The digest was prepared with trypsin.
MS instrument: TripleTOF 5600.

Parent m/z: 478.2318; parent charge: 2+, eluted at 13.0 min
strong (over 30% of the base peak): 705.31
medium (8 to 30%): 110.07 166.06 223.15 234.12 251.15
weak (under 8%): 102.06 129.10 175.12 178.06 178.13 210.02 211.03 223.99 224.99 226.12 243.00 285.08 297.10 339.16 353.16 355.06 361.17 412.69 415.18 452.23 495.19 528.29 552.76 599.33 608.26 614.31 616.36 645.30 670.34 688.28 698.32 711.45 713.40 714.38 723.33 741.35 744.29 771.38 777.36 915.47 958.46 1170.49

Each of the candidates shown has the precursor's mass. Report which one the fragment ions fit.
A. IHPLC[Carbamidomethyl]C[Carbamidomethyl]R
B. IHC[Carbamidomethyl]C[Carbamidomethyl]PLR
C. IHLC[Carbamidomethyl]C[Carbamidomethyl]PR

Candidate A.

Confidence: 0.95
Assigned peaks: 110.07 is imm H | 175.12 is y1 | 223.15 is a2 | 251.15 is b2 | 353.16 is y5 2+ | 495.19 is y3 | 608.26 is y4 | 688.28 is y5-NH3 | 705.31 is y5